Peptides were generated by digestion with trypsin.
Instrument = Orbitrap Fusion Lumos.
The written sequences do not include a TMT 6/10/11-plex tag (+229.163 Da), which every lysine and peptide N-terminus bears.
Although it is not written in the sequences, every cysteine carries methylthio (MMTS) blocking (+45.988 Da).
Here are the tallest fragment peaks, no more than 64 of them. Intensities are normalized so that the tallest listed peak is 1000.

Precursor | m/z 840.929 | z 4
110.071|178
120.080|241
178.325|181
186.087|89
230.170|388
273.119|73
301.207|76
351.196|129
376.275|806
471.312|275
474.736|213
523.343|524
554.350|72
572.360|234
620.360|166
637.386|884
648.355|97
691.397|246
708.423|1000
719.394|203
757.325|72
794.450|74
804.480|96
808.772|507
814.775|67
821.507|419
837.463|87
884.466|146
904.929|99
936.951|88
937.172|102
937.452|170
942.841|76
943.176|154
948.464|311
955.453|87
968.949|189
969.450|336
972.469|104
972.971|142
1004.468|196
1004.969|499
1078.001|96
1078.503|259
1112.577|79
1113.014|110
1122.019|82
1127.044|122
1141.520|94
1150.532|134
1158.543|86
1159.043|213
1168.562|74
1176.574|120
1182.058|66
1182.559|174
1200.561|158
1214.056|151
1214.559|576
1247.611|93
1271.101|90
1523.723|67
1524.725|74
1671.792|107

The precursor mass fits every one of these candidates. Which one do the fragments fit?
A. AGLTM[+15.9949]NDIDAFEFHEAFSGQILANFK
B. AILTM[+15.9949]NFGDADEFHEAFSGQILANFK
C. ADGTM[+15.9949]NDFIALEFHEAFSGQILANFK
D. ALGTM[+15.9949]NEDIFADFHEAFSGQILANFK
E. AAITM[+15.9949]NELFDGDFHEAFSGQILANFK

The answer is AGLTM[+15.9949]NDIDAFEFHEAFSGQILANFK, option A. Matching the b and y ions to the spectrum gives 17 for A, 11 for B, 11 for C, 14 for D and 11 for E.

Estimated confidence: 0.99
Peak annotations: y1+ 376.28 | y2+ 523.34 | y3+ 637.39 | y4+ 708.42 | y5+ 821.51 | b1+ 301.21 | b3+ 471.31 | b4+ 572.36 | b5+ 719.39 | b7+ 948.46 | b9+ 1176.57 | b10+ 1247.61 | b12+ 1523.72 | b15++ 968.95 | b16++ 1004.47 | b17++ 1078.00 | b20++ 1214.06 | y3-NH3+ 620.36 | y4-NH3+ 691.40 | y5-NH3+ 804.48 | b4-H2O+ 554.35 | b7-CH4SO+ 884.47 | b9-CH4SO+ 1112.58 | b18-NH3++ 1113.01 | b19-NH3++ 1141.52 | int. GQ 186.09 | int. SGQ 273.12 | immonium H 110.07 | immonium F 120.08 | whole tag 230.17 | b15++ isotope 969.45 | b12+ isotope 1524.73